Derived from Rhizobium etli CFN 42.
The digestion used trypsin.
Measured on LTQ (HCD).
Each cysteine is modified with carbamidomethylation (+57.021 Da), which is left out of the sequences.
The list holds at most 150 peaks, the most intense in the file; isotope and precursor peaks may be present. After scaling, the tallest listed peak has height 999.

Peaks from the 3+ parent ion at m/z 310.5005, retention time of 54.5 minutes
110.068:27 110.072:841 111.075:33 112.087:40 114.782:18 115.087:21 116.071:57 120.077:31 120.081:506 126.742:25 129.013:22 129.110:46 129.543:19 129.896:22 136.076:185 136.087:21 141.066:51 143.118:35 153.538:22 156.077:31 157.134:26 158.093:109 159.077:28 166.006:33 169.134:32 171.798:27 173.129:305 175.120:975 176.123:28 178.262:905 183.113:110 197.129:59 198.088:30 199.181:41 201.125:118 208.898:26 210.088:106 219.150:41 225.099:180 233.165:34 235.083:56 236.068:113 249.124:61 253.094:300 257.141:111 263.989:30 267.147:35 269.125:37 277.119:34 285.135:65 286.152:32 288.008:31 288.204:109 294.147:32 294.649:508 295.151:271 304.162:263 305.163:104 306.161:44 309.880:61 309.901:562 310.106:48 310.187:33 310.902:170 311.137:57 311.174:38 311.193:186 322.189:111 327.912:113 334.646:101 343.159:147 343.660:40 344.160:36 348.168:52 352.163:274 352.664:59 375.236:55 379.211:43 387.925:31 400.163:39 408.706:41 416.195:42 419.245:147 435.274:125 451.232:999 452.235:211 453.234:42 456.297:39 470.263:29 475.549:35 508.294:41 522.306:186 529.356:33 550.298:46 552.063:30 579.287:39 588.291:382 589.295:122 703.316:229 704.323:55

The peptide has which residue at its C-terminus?
That is arginine (R).

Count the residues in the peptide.
Residue count: 7.

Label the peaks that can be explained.
mz,ion
110.072,Imm-H
111.075,Imm-H 13C
112.087,Imm-R-NH3
120.081,Imm-F
158.093,y1-NH3
175.120,y1
176.123,y1 13C
199.181,a2
225.099,DH-CO internal
249.124,FE-CO internal
253.094,DH internal
257.141,HF-CO internal
277.119,FE internal
285.135,HF internal
286.152,y2-H2O
294.649,y4 2+
295.151,y4 2+ 13C
304.162,y2
305.163,y2 13C
343.159,y5-H2O 2+
343.660,y5-H2O 2+ 13C
344.160,y5-H2O 2+ 13C2
352.163,y5 2+
352.664,y5 2+ 13C
400.163,DHF internal
408.706,y6 2+
451.232,y3
452.235,y3 13C
453.234,y3 13C2
588.291,y4
589.295,y4 13C
703.316,y5
704.323,y5 13C

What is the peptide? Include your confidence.
LLDHFER (0.99)